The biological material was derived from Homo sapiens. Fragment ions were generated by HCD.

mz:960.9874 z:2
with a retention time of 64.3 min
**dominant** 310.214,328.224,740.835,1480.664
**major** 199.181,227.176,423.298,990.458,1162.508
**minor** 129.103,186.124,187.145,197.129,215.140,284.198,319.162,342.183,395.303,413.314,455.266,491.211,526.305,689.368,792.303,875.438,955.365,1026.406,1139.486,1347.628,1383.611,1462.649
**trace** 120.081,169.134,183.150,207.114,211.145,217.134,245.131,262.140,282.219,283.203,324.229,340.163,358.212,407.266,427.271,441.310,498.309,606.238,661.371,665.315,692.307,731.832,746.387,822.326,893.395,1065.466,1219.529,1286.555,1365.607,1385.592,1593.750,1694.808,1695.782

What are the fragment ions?
262.140 (y2 +KD), 319.162 (y3 +G), 491.211 (y5 +GD), 606.238 (y6 +D), 792.303 (y8 +GE), 955.365 (y9 +Y), 1026.406 (y10 +A), 1139.486 (y11 +L), 1286.555 (y12 +F), 1383.611 (y13 +P), 692.307 (y13++), 1480.664 (y14 +P), 740.835 (y14++), 1593.750 (y15 +I), 1694.808 (y16 +T), 227.176 (b2 +II), 328.224 (b3 +T), 441.310 (b4 +I), 1365.607 (y13-H2O), 1462.649 (y14-H2O), 731.832 (y14-H2O++), 310.214 (b3-H2O), 423.298 (b4-H2O), 199.181 (a2), 413.314 (a4), 183.150 (internal IP-CO), 186.124 (internal GK), 187.145 (internal IT-CO), 197.129 (internal IT-H2O), 211.145 (internal IP), 215.140 (internal IT), 217.134 (internal PF-CO), 245.131 (internal PF), 342.183 (internal PPF), 358.212 (internal PFL), 455.266 (internal IPPF), 526.305 (internal PPFLA), 689.368 (internal PPFLAY), 120.081 (imm F)

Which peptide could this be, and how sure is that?
IITIPPFLAYGEDGDGKD (confidence 0.99)